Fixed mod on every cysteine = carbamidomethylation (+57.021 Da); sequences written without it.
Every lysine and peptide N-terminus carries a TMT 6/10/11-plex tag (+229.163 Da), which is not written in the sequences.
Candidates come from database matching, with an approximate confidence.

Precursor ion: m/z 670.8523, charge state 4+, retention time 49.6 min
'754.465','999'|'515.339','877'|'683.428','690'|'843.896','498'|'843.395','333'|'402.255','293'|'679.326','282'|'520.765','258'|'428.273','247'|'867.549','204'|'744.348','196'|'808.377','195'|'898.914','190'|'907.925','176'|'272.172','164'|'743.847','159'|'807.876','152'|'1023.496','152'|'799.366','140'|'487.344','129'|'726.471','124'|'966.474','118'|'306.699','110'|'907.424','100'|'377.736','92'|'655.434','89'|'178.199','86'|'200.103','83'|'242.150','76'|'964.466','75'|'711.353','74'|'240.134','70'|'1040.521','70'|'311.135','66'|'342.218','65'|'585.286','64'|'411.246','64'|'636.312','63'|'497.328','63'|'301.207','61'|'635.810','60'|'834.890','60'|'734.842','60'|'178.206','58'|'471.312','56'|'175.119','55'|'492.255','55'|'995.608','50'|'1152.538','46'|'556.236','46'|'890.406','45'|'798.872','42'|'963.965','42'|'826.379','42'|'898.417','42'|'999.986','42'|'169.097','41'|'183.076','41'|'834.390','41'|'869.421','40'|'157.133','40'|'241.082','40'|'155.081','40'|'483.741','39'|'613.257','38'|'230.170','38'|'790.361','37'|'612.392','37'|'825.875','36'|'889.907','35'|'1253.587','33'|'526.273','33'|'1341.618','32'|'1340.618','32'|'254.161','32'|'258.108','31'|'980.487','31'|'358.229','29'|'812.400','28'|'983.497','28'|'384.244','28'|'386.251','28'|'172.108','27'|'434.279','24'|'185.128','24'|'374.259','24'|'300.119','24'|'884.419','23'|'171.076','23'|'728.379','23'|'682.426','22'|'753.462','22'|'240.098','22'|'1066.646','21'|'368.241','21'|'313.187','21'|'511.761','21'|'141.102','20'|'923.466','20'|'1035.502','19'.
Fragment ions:
| m/z | ion |
|---|---|
| 175.119 | y1 +R |
| 272.172 | y2 +P |
| 428.273 | y3 +R |
| 728.379 | y6 +GQD |
| 983.497 | y9 +PGT |
| 492.255 | y9^2 |
| 1040.521 | y10 +G |
| 520.765 | y10^2 |
| 585.286 | y11^2 +E |
| 635.810 | y12^2 +T |
| 679.326 | y13^2 +S |
| 743.847 | y14^2 +E |
| 807.876 | y15^2 +Q |
| 843.395 | y16^2 +A |
| 907.424 | y17^2 +Q |
| 963.965 | y18^2 +L |
| 301.207 | b1 +A |
| 402.255 | b2 +T |
| 515.339 | b3 +I |
| 612.392 | b4 +P |
| 683.428 | b5 +A |
| 754.465 | b6 +A |
| 867.549 | b7 +L |
| 995.608 | b8 +Q |
| 1066.646 | b9 +A |
| 254.161 | y2-H2O |
| 411.246 | y3-NH3 |
| 526.273 | y4-NH3 |
| 711.353 | y6-NH3 |
| 812.400 | y7-NH3 |
| 869.421 | y8-NH3 |
| 966.474 | y9-NH3 |
| 483.741 | y9-NH3^2 |
| 1023.496 | y10-NH3 |
| 511.761 | y10-H2O^2 |
| 1152.538 | y11-NH3 |
| 1253.587 | y12-NH3 |
| 1340.618 | y13-NH3 |
| 734.842 | y14-H2O^2 |
| 798.872 | y15-H2O^2 |
| 799.366 | y15-NH3^2 |
| 834.390 | y16-H2O^2 |
| 898.417 | y17-H2O^2 |
| 898.914 | y17-NH3^2 |
| 384.244 | b2-H2O |
| 497.328 | b3-H2O |
| 374.259 | a2 |
| 487.344 | a3 |
| 655.434 | a5 |
| 726.471 | a6 |
| 141.102 | int. PA-CO |
| 155.081 | int. GP |
| 157.133 | int. AL-CO |
| 169.097 | int. PA |
| 172.108 | int. QA-CO |
| 185.128 | int. AL |
| 200.103 | int. QA |
| 240.098 | int. QE-H2O |
| 240.134 | int. PAA |
| 242.150 | int. LQ |
| 258.108 | int. QE |
| 313.187 | int. ALQ |
| 556.236 | int. PGTGQD |
| 230.170 | tag ion |
| 636.312 | y12^2 iso1 |
| 744.348 | y14^2 iso1 |
| 808.377 | y15^2 iso1 |
| 834.890 | y16-H2O^2 iso1 |
| 843.896 | y16^2 iso1 |
| 907.925 | y17^2 iso1 |
| 964.466 | y18^2 iso1 |
| 1341.618 | y13-NH3 iso1 |
Putative peptide: ATIPAALQAQESTEGPGTGQDRPR
Confidence in the match: 99%
Theoretical neutral mass: 2679.3779 Da; Precursor error: +0.8 ppm; Bond coverage: 19 of 23; Neutral mass: 2679.380 Da; Order taken from the database: P16-T18, G19-D21

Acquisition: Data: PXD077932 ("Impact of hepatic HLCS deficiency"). The sample comes from Mus musculus. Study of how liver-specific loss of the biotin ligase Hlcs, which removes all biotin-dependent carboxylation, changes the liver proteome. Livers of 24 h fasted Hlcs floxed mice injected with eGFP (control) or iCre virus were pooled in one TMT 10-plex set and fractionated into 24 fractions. Recorded for this sample: run type: fraction series; material: liver; genotype: Hlcs floxed; time: 24 h fasted; tmt mix: eGFP-injected control and iCre-injected Hlcs liver knockout; fraction: 15. The protease here was trypsin. MS instrument: Orbitrap Fusion Lumos | fragmentation: HCD.